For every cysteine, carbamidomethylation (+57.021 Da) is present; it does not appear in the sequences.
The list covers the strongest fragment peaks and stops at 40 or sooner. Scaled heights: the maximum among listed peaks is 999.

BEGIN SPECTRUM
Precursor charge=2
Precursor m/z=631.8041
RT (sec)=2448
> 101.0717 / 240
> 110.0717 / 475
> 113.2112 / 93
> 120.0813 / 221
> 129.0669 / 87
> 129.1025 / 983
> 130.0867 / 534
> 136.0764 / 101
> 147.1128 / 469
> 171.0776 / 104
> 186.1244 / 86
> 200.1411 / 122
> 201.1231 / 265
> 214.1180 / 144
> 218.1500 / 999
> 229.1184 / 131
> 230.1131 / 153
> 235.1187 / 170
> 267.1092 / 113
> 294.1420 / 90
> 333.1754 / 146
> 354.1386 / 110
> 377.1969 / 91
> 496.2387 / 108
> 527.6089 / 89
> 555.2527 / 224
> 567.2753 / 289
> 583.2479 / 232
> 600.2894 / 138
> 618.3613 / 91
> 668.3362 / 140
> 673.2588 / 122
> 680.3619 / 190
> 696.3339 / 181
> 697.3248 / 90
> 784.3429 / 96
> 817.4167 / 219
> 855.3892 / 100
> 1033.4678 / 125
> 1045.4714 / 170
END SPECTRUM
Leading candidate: GATSEHIAYDAK
Probability: 0.99
Modified residues: none | Formula: C54H83N15O20 | Bond coverage: 9 of 11 | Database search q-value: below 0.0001 | Precursor neutral mass: 1261.594 Da | Stretches of unproven order: G1-A2, S4-E5
Ions assigned: y1 = 147.1128, y2 = 218.1500, y3 = 333.1754, y4 = 496.2387, y5 = 567.2753, y6 = 680.3619, y7 = 817.4167, b2 = 129.0669, b3 = 230.1131, b6 = 583.2479, b7 = 696.3339, b10 = 1045.4714, y1-18 = 129.1025, y1-17 = 130.0867, y2-18 = 200.1411, y2-17 = 201.1231, a2 = 101.0717, a6 = 555.2527, a7 = 668.3362, int. EH = 267.1092, int. SEH = 354.1386, imm(H) = 110.0717, imm(Y) = 136.0764

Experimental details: Biological source: Bordetella bronchiseptica. Sample conditions: material: cells; medium: Stainer-Scholte medium. The digestion used trypsin. Analysis was carried out on Q Exactive.